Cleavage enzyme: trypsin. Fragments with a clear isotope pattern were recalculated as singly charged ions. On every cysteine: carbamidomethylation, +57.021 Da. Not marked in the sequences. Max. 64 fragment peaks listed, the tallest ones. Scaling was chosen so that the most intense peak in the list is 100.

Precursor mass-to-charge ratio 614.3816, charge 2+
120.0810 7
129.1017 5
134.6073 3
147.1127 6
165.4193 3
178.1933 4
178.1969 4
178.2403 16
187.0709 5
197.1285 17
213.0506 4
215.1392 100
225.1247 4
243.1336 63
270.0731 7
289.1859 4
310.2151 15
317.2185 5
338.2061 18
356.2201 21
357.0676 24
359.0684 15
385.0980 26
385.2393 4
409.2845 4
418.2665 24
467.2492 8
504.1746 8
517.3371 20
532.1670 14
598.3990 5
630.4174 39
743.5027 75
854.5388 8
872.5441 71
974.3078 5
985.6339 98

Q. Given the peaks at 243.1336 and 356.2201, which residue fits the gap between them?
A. The distance between the peaks is 113.0865, which fits the residue mass of leucine or isoleucine (L/I), 113.0841.

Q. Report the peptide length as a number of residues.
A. 11 residues long.

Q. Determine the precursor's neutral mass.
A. 1226.749 Da, which is the difference m/z − 1.00728 multiplied by 2.

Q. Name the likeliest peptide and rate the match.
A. EILELLVTGLK
Confidence in the match: almost certain, 99%
Competing matches: none

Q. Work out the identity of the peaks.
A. a_2+ 215.1392; y_9+ 985.6339; y_7+ 743.5027; y_8+ 872.5441; b_2+ 243.1336; y_6+ 630.4174; y_4+ 418.2665; b_3+ 356.2201; y_5+ 517.3371; b_3-H2O+ 338.2061; b_4-H2O+ 467.2492; y_8-H2O+ 854.5388; y_1+ 147.1127; y_1-H2O+ 129.1017; y_3+ 317.2185; b_2-H2O+ 225.1247

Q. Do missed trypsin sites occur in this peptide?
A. None.

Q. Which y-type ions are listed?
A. y1, y3, y4, y5, y6, y7, y8 and y9.